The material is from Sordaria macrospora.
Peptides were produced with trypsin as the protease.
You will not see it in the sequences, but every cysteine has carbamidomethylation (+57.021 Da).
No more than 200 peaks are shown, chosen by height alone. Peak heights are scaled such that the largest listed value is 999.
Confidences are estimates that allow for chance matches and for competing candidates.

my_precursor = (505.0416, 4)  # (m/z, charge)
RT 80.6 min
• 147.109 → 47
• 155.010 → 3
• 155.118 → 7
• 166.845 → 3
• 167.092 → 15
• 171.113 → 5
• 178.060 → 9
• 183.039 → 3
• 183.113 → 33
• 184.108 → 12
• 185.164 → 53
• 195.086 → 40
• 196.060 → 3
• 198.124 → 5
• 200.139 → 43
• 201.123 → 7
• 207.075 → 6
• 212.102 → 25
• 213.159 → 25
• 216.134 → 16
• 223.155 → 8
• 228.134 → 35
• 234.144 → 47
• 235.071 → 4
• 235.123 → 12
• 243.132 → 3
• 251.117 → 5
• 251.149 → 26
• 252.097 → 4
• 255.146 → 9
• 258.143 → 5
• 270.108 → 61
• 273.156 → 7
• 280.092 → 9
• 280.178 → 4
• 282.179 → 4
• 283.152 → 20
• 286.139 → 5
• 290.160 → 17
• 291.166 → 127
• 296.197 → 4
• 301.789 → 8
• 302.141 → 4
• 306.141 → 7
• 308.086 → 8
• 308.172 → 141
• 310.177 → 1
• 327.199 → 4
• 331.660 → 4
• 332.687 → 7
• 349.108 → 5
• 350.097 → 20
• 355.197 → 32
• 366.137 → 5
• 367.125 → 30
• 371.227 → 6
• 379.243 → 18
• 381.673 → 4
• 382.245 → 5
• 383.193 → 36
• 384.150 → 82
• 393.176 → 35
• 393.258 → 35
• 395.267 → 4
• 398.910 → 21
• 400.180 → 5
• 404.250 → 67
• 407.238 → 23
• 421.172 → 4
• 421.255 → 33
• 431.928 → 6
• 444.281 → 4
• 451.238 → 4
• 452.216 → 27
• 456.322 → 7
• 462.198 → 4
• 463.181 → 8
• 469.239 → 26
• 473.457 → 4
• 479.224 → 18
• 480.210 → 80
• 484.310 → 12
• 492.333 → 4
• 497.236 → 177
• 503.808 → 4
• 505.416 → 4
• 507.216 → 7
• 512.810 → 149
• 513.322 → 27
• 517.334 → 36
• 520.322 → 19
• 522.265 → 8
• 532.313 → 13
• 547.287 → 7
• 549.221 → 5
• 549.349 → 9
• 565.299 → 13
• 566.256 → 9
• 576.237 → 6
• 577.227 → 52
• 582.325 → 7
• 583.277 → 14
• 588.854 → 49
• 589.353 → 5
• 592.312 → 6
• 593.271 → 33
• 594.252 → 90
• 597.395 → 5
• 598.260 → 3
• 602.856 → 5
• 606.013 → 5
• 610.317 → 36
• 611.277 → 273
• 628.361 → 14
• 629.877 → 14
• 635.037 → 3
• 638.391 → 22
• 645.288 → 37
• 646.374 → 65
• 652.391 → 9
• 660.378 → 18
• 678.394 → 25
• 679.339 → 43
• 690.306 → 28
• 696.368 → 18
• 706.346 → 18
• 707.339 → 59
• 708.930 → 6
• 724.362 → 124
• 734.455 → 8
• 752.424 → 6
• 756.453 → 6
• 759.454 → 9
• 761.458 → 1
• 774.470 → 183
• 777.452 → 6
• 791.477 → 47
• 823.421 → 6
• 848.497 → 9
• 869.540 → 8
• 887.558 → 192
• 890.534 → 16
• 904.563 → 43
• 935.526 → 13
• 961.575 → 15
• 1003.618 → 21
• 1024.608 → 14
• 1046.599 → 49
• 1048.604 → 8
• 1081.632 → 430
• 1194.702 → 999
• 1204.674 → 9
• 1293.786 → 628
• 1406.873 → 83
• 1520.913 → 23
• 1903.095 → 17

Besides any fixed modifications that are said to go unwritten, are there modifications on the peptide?
No reportable modification.

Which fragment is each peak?
- 167.09: GH-CO internal
- 171.11: LG internal
- 184.11: a2
- 185.16: IV-CO internal
- 195.09: GH internal
- 200.14: IN-CO internal
- 212.10: b2
- 213.16: IV internal
- 216.13: y2-H2O
- 223.16: HL-CO internal
- 228.13: IN internal
- 234.14: y2
- 243.13: EI internal
- 251.12: b3-H2O
- 251.15: HL internal
- 252.10: b3-NH3
- 258.14: KE internal
- 270.11: PGD internal
- 273.16: y3-H2O
- 286.14: GDI internal
- 291.17: y3
- 308.17: LGH internal
- 327.20: NIV internal
- 366.14: b4-H2O
- 367.13: b4-NH3
- 371.23: LKE internal
- 379.24: HLK internal
- 383.19: PGDI internal
- 384.15: b4
- 398.91: y11+++
- 400.18: GDIN internal
- 404.25: y4
- 407.24: VLGH internal
- 421.26: LGHL internal
- 431.93: y12+++
- 444.28: y8++
- 469.24: a5
- 479.22: b5-H2O
- 480.21: b5-NH3
- 484.31: LKEI internal
- 497.24: b5
- 512.81: y9++
- 517.33: y5
- 532.31: y10-H2O++
- 588.85: y11-H2O++
- 589.35: y11-H2O++ iso1
- 593.27: b6-H2O
- 594.25: b6-NH3
- 610.32: PGDINI internal
- 611.28: b6
- 628.36: y6-H2O
- 635.04: y18+++
- 638.39: y12-H2O++
- 646.37: y6
- 696.37: a7
- 706.35: b7-H2O
- 707.34: b7-NH3
- 724.36: b7
- 756.45: y7-H2O
- 774.47: y7
- 823.42: b8
- 869.54: y8-H2O
- 887.56: y8
- 1024.61: y9
- 1081.63: y10
- 1293.79: y12
- 1406.87: y13
- 1520.91: y14
- 1903.10: y18

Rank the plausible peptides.
NPGDINIVLGHLKEIIGSK
Estimated probability: 99%
Could also be: none

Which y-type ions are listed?
y2, y3, y4, y5, y6, y7, y8, y9, y10, y11, y12, y13, y14 and y18.